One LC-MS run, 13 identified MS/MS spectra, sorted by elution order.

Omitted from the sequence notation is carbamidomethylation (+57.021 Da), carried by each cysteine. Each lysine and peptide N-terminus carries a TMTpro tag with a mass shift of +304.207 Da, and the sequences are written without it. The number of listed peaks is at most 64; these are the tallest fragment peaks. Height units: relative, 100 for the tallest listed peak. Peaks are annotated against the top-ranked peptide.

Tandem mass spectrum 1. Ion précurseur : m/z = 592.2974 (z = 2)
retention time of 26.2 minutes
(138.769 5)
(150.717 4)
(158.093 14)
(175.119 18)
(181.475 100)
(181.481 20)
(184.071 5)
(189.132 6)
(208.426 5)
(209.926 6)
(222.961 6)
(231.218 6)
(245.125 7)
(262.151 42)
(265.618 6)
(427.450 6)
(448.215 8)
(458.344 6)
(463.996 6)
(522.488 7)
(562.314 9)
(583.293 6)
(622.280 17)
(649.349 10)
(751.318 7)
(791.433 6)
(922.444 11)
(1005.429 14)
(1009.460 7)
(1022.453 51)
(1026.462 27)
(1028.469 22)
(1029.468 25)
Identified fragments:
y2 262.151
y1 175.119
y6 622.280
y1-NH3 158.093
b6 922.444
b3 649.349
b2 562.314
y4 448.215
y2-NH3 245.125
y7 751.318
prec-H2O²⁺ 583.293
Candidate: QESSGESR (99%)
Calculated monoisotopic mass: 1182.5801 Da
Precursor mass error: +0.1 ppm
Neutral mass: 1182.580 Da

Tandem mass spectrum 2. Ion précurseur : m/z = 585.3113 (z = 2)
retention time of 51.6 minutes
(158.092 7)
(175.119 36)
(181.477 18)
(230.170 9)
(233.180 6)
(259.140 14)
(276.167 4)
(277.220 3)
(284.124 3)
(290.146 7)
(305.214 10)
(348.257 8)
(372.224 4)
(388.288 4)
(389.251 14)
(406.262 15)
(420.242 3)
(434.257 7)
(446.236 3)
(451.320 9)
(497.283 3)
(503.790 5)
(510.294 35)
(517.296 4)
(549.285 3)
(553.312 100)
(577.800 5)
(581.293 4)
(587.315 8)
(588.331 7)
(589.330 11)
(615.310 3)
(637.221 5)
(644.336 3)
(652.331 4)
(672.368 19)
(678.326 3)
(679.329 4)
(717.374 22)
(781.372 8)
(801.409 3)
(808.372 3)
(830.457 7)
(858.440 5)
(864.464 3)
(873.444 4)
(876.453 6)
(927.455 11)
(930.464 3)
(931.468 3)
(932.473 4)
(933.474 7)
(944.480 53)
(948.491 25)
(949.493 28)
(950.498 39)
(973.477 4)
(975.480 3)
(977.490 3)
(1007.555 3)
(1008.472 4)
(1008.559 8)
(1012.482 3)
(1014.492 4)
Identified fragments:
prec-CH4SO²⁺ 553.312
y1 175.119
b4-CH4SO 717.374
y6-CH4SO 672.368
a1 406.262
y2-NH3 259.140
y3 389.251
y5 589.330
whole tag 305.214
b4 781.372
b1 434.257
y1-NH3 158.092
b3-CH4SO 588.331
b5-CH4SO 830.457
b5-H2O 876.453
y2 276.167
b2-CH4SO 517.296
b3 652.331
y3-NH3 372.224
b2 581.293
b6-H2O 977.490
Candidate: EM[+15.9949]AELTR (99%)
Calculated monoisotopic mass: 1168.6083 Da
Precursor mass error: -0.2 ppm
Neutral mass: 1168.608 Da

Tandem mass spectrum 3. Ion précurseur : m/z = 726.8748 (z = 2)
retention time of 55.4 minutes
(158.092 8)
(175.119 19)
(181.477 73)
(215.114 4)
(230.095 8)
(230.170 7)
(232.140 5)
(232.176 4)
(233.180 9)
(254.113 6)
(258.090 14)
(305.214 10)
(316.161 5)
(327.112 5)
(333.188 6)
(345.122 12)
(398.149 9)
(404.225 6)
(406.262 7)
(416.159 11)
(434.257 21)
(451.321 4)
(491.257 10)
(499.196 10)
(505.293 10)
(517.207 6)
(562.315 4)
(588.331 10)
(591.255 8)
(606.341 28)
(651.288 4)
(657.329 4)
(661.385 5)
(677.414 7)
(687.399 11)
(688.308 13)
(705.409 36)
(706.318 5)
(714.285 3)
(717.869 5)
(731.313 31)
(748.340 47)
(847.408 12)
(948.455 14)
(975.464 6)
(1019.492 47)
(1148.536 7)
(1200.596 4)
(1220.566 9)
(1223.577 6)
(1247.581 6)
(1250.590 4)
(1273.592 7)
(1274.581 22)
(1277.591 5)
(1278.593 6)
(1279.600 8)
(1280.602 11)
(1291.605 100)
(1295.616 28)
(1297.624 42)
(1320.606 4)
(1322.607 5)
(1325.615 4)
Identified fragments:
y7 748.340
y10 1019.492
b4 705.409
y7-NH3 731.313
b3 606.341
b1 434.257
y1 175.119
y9 948.455
y8 847.408
internal PCS 345.122
internal PCSA 416.159
b4-H2O 687.399
y5 491.257
whole tag 305.214
b2 505.293
b3-H2O 588.331
y1-NH3 158.092
a1 406.262
a4 677.414
y4 404.225
y3 333.188
internal PCSAT 517.207
y3-NH3 316.161
y2 232.140
prec-H2O²⁺ 717.869
internal PCS-H2O 327.112
y6 651.288
y2-NH3 215.114
Candidate: EATVPCSATGR (99%)
Calculated monoisotopic mass: 1451.7363 Da
Precursor mass error: -0.9 ppm
Neutral mass: 1451.735 Da

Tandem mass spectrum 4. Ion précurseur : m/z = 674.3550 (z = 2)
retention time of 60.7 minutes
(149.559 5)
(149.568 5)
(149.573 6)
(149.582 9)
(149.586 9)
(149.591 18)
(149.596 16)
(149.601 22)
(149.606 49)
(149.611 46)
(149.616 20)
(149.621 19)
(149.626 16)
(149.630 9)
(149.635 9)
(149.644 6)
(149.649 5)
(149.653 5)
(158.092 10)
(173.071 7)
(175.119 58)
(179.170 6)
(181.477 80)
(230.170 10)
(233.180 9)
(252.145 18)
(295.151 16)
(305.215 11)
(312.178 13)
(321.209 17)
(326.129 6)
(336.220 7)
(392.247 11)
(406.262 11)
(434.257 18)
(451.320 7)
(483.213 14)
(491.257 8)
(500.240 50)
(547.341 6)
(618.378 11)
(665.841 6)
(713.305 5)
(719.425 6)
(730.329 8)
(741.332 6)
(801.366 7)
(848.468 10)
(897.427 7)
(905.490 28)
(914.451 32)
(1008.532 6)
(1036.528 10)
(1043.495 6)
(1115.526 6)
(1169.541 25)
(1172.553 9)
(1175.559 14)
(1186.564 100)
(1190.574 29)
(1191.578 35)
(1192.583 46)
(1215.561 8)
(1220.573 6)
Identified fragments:
y1 175.119
y4 500.240
y8 914.451
b6 905.490
b1 434.257
y2-NH3 295.151
y4-NH3 483.213
y2 312.178
a1 406.262
whole tag 305.215
b3 618.378
b7 1036.528
b5 848.468
y1-NH3 158.092
y6 730.329
y8-NH3 897.427
y7 801.366
prec-NH3²⁺ 665.841
b2 547.341
a7 1008.532
internal GMH 326.129
b4 719.425
y6-NH3 713.305
Candidate: ELATEGMHR (99%)
Calculated monoisotopic mass: 1346.6937 Da
Precursor mass error: +1.3 ppm
Neutral mass: 1346.695 Da

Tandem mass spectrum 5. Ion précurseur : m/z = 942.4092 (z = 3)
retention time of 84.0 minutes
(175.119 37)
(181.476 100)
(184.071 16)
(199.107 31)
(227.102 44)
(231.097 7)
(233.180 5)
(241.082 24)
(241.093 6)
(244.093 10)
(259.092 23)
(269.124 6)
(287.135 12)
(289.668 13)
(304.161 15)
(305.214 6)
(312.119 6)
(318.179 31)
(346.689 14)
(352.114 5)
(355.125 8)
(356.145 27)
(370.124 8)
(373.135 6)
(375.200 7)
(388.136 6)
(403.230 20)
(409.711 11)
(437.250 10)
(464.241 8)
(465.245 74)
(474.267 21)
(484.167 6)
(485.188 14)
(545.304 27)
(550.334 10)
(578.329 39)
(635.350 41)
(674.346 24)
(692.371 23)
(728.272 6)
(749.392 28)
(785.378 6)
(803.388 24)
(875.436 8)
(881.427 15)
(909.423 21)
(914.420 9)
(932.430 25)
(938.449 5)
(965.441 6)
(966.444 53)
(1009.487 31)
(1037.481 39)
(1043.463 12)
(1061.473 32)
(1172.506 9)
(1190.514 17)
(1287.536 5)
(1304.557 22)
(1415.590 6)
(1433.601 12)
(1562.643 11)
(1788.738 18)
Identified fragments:
b1 465.245
b7 966.444
internal PE 227.102
b3 635.350
b2 578.329
b8 1037.481
y1 175.119
y9 1061.473
a8 1009.487
internal PE-CO 199.107
b5 749.392
internal PEE 356.145
y5 545.304
y8 932.430
y7 803.388
y6 674.346
internal EE-H2O 241.082
b4 692.371
internal EE 259.092
y11 1304.557
y4 474.267
b6 909.423
y3 403.230
y15 1788.738
y10 1190.514
a6 881.427
y2 304.161
internal PEEE 485.188
y2-NH3 287.135
y12 1433.601
y9-H2O 1043.463
y13 1562.643
a2 550.334
a1 437.250
internal EN 244.093
y10-H2O 1172.506
y8-H2O 914.420
internal EEE-H2O 370.124
internal EEN-H2O 355.125
internal EE-CO 231.097
internal EEN 373.135
whole tag 305.214
internal PEEENE 728.272
internal EEE 388.136
y12-H2O 1415.590
y7-H2O 785.378
a7 938.449
y11-NH3 1287.536
Candidate: CLGGGCGAPEEENEEEEEAAVER (99%)
Calculated monoisotopic mass: 2824.2088 Da
Precursor mass error: -1.1 ppm
Neutral mass: 2824.206 Da

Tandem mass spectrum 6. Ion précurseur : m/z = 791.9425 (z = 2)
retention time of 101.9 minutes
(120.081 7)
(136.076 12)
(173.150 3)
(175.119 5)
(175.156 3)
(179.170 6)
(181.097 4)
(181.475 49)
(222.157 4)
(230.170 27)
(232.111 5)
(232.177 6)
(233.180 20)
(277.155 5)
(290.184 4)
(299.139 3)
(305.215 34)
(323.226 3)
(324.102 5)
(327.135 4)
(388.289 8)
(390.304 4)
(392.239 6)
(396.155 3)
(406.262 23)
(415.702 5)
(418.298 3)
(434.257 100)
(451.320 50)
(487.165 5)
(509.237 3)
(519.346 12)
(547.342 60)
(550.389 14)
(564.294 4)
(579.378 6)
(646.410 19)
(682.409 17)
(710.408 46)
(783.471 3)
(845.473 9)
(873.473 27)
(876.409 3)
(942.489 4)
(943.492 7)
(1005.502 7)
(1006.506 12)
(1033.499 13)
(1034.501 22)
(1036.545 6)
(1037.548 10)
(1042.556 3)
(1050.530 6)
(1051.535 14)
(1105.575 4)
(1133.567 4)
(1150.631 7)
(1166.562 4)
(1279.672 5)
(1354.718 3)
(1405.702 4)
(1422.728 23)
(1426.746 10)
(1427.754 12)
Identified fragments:
b1 434.257
b2 547.342
y1 451.320
b3 710.408
whole tag 305.215
b4 873.473
a1 406.262
a3 682.409
y2 550.389
b5 1033.499
a2 519.346
immonium Y 136.076
a4 845.473
a5 1005.502
y5 1036.545
internal YYC 487.165
internal LY 277.155
internal YC 324.102
internal YY 327.135
internal YY-CO 299.139
Candidate: ELYYCVK (99%)
Calculated monoisotopic mass: 1581.8722 Da
Precursor mass error: -1.1 ppm
Neutral mass: 1581.870 Da

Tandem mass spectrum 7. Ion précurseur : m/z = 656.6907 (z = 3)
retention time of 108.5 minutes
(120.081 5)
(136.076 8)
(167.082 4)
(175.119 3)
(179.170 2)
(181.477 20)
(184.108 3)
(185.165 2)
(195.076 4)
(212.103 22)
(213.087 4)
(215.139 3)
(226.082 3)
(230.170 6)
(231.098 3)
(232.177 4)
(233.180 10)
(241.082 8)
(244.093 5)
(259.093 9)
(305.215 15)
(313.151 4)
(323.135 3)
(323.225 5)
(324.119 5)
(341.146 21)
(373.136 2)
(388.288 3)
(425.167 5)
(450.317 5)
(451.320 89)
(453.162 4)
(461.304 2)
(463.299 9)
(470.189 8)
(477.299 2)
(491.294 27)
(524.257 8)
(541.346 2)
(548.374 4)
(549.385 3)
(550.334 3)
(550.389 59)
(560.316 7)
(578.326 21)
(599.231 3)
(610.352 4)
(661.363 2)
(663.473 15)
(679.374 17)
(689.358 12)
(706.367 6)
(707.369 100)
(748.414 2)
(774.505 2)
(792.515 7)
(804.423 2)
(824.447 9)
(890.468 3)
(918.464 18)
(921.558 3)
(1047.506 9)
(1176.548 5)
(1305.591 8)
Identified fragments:
b3 707.369
y1 451.320
y2 550.389
b1 491.294
internal PN 212.103
b2 578.326
internal EPN 341.146
b5 918.464
a3 679.374
y3 663.473
whole tag 305.215
b3-H2O 689.358
b6 1047.506
internal EE 259.093
a1 463.299
internal EE-H2O 241.082
internal EPNE 470.189
b8 1305.591
y4 792.515
b2-H2O 560.316
b7 1176.548
internal NE 244.093
internal PNEEE 599.231
a5 890.468
internal PN-CO 184.108
internal EE-CO 231.098
y5 921.558
internal EPN-H2O 323.135
internal NE-H2O 226.082
a2 550.334
y4-H2O 774.505
b4 804.423
internal NEE 373.136
Candidate: WSEPNEEELVK (99%)
Calculated monoisotopic mass: 1967.0497 Da
Precursor mass error: +0.3 ppm
Neutral mass: 1967.050 Da

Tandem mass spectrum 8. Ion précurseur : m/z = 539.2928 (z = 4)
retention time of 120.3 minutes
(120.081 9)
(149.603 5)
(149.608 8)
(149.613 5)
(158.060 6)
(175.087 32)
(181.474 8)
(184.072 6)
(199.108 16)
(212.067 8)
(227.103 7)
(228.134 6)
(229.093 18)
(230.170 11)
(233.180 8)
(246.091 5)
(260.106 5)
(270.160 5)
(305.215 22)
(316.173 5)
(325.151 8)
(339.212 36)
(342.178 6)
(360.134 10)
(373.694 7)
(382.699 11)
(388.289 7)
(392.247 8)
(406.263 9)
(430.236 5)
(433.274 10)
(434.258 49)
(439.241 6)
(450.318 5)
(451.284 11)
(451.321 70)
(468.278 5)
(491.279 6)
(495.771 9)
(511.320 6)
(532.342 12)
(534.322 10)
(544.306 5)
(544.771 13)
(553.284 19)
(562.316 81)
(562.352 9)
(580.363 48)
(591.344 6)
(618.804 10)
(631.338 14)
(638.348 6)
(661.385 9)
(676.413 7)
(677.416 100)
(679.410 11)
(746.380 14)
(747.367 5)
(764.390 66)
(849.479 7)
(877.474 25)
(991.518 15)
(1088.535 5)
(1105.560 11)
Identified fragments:
y3 677.416
b2 562.316
y1 451.321
b3 764.390
b1 434.258
y2 580.363
y3²⁺ 339.212
b4 877.474
whole tag 305.215
internal NN 229.093
internal PE-CO 199.108
b5 991.518
b3-H2O 746.380
b6 1105.560
internal NNM 360.134
a2 534.322
y2-H2O 562.352
a1 406.263
a4 849.479
internal PE 227.103
internal LN 228.134
internal LNN 342.178
b6-NH3 1088.535
b2-H2O 544.306
b3-NH3 747.367
internal MQ 260.106
internal NM 246.091
Candidate: EQW[+15.9949]LNNMQIPEK (98%)
Calculated monoisotopic mass: 2153.1436 Da
Precursor mass error: -0.7 ppm
Neutral mass: 2153.142 Da

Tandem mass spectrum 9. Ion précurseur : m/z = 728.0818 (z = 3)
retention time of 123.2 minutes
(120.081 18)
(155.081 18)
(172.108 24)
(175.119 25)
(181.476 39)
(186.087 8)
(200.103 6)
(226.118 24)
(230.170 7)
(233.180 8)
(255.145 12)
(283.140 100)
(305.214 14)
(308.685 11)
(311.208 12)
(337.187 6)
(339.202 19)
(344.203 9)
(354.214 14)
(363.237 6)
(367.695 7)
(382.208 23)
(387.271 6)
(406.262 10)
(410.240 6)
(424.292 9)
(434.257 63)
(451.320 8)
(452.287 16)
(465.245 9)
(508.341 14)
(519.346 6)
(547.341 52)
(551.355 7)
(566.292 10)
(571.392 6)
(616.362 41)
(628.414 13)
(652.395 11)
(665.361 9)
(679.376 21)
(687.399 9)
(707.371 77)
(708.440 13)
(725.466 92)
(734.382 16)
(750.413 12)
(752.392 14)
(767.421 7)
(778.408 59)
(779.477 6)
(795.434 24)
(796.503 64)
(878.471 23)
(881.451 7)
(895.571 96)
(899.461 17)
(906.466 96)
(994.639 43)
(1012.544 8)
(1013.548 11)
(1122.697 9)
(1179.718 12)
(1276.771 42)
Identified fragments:
internal QPG 283.140
y9 895.571
b5 906.466
y7 725.466
b3 707.371
y8 796.503
b1 434.257
b4 778.408
b2 547.341
y10 994.639
y13 1276.771
y1 175.119
internal AQ-CO 172.108
internal QP 226.118
a5 878.471
internal PGQV 382.208
a3 679.376
internal PGAL 339.202
internal PG 155.081
internal PGALL 452.287
whole tag 305.214
y6 628.414
y7-NH3 708.440
y12 1179.718
a4 750.413
a1 406.262
y11 1122.697
internal GQ 186.087
internal PGALLV 551.355
y5 571.392
y8-NH3 779.477
internal AQ 200.103
y7²⁺ 363.237
a2 519.346
y3 387.271
Candidate: ELCAQPGQVVAPGALLVR (99%)
Calculated monoisotopic mass: 2181.2264 Da
Precursor mass error: -1.3 ppm
Neutral mass: 2181.224 Da

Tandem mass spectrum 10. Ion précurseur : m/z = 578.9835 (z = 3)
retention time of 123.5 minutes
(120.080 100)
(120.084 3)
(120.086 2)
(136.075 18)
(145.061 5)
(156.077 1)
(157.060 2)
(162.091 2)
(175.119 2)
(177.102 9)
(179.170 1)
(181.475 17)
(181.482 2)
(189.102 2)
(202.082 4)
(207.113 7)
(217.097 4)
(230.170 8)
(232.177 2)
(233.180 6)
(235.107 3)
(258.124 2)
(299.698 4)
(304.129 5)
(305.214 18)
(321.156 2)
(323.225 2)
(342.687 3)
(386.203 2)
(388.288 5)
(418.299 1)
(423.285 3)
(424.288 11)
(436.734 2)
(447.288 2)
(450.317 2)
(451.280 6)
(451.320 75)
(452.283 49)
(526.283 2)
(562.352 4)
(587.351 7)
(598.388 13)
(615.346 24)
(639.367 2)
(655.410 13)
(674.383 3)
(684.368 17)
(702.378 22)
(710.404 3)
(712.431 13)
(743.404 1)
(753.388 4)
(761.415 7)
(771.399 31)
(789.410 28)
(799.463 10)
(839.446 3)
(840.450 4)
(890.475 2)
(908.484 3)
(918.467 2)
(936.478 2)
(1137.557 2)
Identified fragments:
immonium F 120.080
y1 451.320
b1 452.283
b4-H2O 771.399
b4 789.410
b2 615.346
b3 702.378
immonium Y 136.075
whole tag 305.214
b3-H2O 684.368
y2 598.388
y3 655.410
y4 712.431
a1 424.288
y5 799.463
internal SF-CO 207.113
a2 587.351
a4 761.415
internal SG 145.061
internal SF-H2O 217.097
internal SGG 202.082
y2²⁺ 299.698
a5 908.484
a3 674.383
internal SF 235.107
b5 936.478
b5-H2O 918.467
b8 1137.557
Candidate: FYSSFSGGFK (99%)
Calculated monoisotopic mass: 1733.9274 Da
Precursor mass error: +0.7 ppm
Neutral mass: 1733.929 Da

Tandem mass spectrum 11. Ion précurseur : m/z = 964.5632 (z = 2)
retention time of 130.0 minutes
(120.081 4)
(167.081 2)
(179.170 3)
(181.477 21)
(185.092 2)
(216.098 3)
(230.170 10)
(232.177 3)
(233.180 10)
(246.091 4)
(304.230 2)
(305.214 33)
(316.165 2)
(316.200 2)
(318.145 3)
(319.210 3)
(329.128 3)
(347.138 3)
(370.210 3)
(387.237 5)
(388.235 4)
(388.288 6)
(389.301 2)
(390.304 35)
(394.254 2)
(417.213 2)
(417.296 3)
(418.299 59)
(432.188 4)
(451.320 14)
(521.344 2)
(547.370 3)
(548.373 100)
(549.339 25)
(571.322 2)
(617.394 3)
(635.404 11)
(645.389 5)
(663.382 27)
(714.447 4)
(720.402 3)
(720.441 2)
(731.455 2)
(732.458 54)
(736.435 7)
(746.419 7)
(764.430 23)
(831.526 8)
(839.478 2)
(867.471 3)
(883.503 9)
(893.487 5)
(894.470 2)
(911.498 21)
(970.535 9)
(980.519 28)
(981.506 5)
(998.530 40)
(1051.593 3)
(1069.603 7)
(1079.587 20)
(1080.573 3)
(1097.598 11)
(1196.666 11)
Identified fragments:
y2 548.373
b1 418.299
y4 732.458
b6 998.530
a1 390.304
whole tag 305.214
b6-H2O 980.519
b3 663.382
b2 549.339
b4 764.430
b5 911.498
b7-H2O 1079.587
y1 451.320
y3 635.404
b7 1097.598
b8 1196.666
a5 883.503
a6 970.535
y5 831.526
a7 1069.603
a4 736.435
b4-H2O 746.419
b5-H2O 893.487
b6-NH3 981.506
immonium F 120.081
y4-H2O 714.447
internal MN 246.091
internal MNT 347.138
y3-H2O 617.394
internal MNT-H2O 329.128
internal NT 216.098
b7-NH3 1080.573
a2 521.344
internal PS 185.092
b5-NH3 894.470
internal PS-H2O 167.081
Candidate: IMNTFSVVPSPK (99%)
Calculated monoisotopic mass: 1927.1098 Da
Precursor mass error: +1.1 ppm
Neutral mass: 1927.112 Da

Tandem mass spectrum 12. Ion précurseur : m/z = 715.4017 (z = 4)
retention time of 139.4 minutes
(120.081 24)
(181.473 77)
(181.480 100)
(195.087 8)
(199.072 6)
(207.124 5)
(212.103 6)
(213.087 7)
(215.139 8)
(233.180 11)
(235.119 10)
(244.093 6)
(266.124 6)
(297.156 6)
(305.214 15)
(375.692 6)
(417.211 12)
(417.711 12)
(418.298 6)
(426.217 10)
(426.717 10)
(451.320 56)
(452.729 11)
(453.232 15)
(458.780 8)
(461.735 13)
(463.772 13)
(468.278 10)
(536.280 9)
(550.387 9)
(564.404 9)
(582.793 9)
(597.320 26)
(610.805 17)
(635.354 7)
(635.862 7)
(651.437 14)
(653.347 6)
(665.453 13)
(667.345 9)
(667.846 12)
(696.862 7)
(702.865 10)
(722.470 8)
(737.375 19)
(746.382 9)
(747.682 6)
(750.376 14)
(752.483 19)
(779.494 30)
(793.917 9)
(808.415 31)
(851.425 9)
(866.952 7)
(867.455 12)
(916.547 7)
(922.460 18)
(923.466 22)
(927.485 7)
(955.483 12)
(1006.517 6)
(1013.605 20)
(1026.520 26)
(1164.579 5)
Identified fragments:
y1 451.320
b4 808.415
y5 779.494
b2 597.320
b6 1026.520
immonium F 120.081
y7 1013.605
b11-H2O²⁺ 737.375
b8²⁺ 610.805
whole tag 305.214
y3 651.437
b5 955.483
b9²⁺+i 667.846
b13²⁺+i 867.455
b10²⁺ 702.865
b1 468.278
b9²⁺ 667.345
b11²⁺ 746.382
b12-H2O²⁺ 793.917
y2 550.387
y4 722.470
y6²⁺ 458.780
a5 927.485
b13²⁺ 866.952
y6 916.547
internal AHG 266.124
Candidate: YEPNFAHGLASLQIPHGATVK (99%)
Calculated monoisotopic mass: 2857.5736 Da
Precursor mass error: +1.4 ppm
Neutral mass: 2857.578 Da
Probable co-eluting peptide: ACVDTALENLSTLK/3 at m/z 715.07, with b2 536.280, y2 564.404, b3 635.354, y3 665.453, b4 750.376, y4 752.483, b5 851.425, b6 922.460

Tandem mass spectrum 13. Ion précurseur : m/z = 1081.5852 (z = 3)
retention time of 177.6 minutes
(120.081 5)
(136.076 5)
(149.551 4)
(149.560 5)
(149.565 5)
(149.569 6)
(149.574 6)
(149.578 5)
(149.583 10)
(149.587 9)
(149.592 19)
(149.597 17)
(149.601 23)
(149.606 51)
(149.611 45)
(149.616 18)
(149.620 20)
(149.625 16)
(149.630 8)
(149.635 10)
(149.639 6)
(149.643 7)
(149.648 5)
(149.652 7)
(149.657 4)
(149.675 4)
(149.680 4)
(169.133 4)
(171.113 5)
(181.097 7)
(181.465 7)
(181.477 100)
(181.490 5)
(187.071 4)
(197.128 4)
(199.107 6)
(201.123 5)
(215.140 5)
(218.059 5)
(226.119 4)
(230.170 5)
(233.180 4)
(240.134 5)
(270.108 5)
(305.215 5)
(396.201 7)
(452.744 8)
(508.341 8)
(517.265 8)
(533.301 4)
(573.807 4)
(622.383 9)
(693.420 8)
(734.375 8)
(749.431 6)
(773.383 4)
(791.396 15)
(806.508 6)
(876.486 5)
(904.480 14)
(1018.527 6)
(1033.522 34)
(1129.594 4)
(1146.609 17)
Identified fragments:
b7 1033.522
b8 1146.609
b5 791.396
b6 904.480
y3 622.383
y2 508.341
y4 693.420
b4 734.375
y5 806.508
a6 876.486
immonium F 120.081
whole tag 305.215
b2 533.301
b5-H2O 773.383
Candidate: NNSNGLEIGCVVDAASGLLTFIANGK (90%)
Calculated monoisotopic mass: 3241.7262 Da
Precursor mass error: +2.3 ppm
Neutral mass: 3241.734 Da

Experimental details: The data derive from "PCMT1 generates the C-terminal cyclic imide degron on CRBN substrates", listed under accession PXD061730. The study covers Homo sapiens and Mus musculus. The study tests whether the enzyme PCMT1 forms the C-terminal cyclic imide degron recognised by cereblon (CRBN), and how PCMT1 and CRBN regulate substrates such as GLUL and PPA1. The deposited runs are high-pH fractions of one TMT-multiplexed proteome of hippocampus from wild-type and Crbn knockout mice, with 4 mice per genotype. Conditions of this sample: run type: fraction series; material: hippocampus; tmt channels: wild type and Crbn knockout mice (4 each); fraction: 14. enzyme=trypsin. Fragmentation by HCD; spectra measured on Orbitrap Eclipse.